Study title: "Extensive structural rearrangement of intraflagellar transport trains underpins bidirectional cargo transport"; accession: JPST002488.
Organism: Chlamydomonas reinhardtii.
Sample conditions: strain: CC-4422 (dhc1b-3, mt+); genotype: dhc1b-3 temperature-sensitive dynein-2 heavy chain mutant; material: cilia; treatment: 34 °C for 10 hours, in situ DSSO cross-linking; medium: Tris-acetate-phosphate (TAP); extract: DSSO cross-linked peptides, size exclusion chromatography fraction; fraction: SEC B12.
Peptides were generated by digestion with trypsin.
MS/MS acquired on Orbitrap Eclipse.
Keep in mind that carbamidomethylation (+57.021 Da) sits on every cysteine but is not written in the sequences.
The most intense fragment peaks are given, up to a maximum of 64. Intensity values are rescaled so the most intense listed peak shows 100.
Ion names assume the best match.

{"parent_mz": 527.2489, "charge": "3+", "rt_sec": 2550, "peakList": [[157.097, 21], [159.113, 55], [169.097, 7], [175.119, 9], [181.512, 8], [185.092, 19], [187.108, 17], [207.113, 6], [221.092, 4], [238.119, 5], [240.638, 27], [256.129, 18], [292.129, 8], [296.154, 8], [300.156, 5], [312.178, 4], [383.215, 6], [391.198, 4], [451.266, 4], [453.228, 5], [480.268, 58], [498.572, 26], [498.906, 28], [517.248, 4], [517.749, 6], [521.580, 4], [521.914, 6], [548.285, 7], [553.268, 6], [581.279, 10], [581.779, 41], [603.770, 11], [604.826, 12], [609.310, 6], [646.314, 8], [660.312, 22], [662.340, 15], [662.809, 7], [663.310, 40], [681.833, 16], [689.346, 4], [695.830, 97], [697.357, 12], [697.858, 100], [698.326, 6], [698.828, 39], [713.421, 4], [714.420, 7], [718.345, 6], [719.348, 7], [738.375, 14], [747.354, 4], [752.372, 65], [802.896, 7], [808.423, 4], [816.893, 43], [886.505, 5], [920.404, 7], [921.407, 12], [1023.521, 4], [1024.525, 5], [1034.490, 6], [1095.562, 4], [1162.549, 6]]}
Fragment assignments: 157.097 is a2, 175.119 is y1, 185.092 is b2, 238.119 is b3-H2O, 256.129 is b3, 453.228 is y3, 517.248 is y8^2+, 662.809 is y11^2+, 698.326 is y12^2+, 718.345 is y5, 920.404 is y7
Assignment: SPAYGALSDHQFMR
Estimated confidence: highly likely, 90%
PTMs: none; Share of listed intensity explained: 10%; Bond coverage: 7 of 13; Protein: methylenetetrahydrofolate reductase (NADH) (CHLRE_10g433600v5, A0A2K3DA10); Observed mass: 1578.725 Da; Order not shown by the fragments: S1-P2, Y4-A6, S8-D9, H10-Q11, F12-M13